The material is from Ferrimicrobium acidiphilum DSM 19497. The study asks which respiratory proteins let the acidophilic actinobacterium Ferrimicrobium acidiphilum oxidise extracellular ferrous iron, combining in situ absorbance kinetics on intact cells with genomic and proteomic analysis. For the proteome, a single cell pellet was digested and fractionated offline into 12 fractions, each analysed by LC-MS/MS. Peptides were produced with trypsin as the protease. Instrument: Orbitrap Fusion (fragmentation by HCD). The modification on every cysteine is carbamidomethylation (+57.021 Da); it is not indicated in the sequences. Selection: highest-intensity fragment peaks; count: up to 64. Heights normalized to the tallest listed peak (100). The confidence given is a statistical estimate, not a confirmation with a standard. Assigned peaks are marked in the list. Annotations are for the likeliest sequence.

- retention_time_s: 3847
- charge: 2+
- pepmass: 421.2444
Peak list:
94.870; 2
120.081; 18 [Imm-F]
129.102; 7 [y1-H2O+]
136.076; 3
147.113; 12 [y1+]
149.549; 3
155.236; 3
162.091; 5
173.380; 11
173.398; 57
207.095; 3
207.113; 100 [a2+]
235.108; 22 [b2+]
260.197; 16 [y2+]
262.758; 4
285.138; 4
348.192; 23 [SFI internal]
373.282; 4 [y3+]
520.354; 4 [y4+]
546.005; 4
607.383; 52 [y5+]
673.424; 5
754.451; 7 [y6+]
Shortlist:
#1 SFSFILK - almost certain, 99%
Calculated mass: 840.4745 Da; Error: -0.3 ppm; Cleavages seen: 6 of 6; Protein: Large ribosomal subunit protein uL11 (rplK, A0A0D8FX04); Precursor neutral mass: 840.474 Da; Residues the ladder does not order: none